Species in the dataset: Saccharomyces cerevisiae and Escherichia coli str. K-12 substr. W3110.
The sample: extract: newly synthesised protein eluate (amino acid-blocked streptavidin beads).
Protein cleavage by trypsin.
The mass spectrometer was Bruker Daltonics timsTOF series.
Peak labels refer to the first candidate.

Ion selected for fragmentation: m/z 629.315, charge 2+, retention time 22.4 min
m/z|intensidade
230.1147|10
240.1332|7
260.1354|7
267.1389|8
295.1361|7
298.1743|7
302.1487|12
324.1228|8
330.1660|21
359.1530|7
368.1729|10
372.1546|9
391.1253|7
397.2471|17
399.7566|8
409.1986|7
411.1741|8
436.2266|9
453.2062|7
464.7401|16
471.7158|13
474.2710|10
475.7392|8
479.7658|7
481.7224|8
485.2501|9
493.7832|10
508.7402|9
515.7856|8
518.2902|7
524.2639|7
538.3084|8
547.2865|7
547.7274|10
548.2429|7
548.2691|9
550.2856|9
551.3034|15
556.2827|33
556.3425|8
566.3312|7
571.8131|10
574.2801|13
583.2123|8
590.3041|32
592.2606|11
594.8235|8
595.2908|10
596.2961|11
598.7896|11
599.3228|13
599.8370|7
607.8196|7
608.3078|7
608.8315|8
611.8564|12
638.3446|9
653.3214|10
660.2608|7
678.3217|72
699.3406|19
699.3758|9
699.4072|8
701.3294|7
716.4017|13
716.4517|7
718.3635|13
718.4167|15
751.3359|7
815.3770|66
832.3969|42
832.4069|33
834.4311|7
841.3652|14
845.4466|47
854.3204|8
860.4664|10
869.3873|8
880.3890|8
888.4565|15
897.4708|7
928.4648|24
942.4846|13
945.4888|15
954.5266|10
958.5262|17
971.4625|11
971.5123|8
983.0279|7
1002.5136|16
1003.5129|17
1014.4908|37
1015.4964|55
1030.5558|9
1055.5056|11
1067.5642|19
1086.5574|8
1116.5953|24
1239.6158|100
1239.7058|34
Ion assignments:
m/z 330.17: b_3
m/z 391.13: int(C(+57.02)TE)
m/z 464.74: y_7^2
m/z 518.29: y_4
m/z 556.28: y_9-NH3^2
m/z 678.32: y_5
m/z 815.38: y_6
m/z 928.46: y_7
m/z 1015.50: y_8
Possible peptides:
* ELSIHC(+57.02)TELR (prob. 99%)
Calculated monoisotopic mass: 1256.6183 Da | Intensity explained: 21% | Backbone bonds with an ion: 5 of 9 | Observed mass: 1256.615 Da | Peptide ends: one end was not made by the enzyme | Residues whose order the peaks leave open: E1-L2, T7-R10